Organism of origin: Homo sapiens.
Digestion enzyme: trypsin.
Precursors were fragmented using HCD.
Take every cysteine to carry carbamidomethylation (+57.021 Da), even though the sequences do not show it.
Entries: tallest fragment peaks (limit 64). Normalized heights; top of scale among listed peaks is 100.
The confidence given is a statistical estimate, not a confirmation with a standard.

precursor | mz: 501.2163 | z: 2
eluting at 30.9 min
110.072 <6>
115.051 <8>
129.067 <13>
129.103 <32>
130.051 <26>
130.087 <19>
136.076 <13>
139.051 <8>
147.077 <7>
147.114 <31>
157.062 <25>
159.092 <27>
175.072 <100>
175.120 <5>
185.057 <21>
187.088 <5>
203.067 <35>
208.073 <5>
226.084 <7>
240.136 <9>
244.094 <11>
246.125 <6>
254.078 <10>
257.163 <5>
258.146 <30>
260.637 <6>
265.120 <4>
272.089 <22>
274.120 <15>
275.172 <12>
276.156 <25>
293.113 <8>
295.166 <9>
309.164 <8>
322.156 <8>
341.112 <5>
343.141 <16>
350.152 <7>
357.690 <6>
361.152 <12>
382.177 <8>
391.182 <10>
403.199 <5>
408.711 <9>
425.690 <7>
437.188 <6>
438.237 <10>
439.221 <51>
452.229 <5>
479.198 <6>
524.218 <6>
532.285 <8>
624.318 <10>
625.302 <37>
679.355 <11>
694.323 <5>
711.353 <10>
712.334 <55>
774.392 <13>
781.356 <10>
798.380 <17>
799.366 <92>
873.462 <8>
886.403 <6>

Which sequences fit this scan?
{"DSSSWYQ[Deamidated]K": "very strong, 99%"}

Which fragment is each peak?
147.114 y1; 276.156 y2; 439.221 y3; 625.302 y4; 712.334 y5; 799.366 y6; 886.403 y7; 203.067 b2; 129.103 y1-H2O; 130.087 y1-NH3; 258.146 y2-H2O; 694.323 y5-H2O; 781.356 y6-H2O; 391.182 y6-H2O++; 185.057 b2-H2O; 272.089 b3-H2O; 175.072 a2; 246.125 SW-CO internal; 265.120 YQ[Deamidated]-CO internal; 274.120 SW internal; 293.113 YQ[Deamidated] internal; 322.156 WY-CO internal; 343.141 SSW-H2O internal; 350.152 WY internal; 361.152 SSW internal; 437.188 SWY internal; 479.198 WYQ[Deamidated] internal; 524.218 SSWY internal; 136.076 immonium Y; 159.092 immonium W

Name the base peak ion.
The signal at m/z 175.072 is annotated a2: the first 2 residues (DS), charge 1+, minus CO.

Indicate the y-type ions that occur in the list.
y1, y2, y3, y4, y5, y6 and y7.

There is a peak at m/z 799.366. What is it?
The annotation at m/z 799.366 is y6, which stands for the last 6 residues (SSWYQK), charge 1+.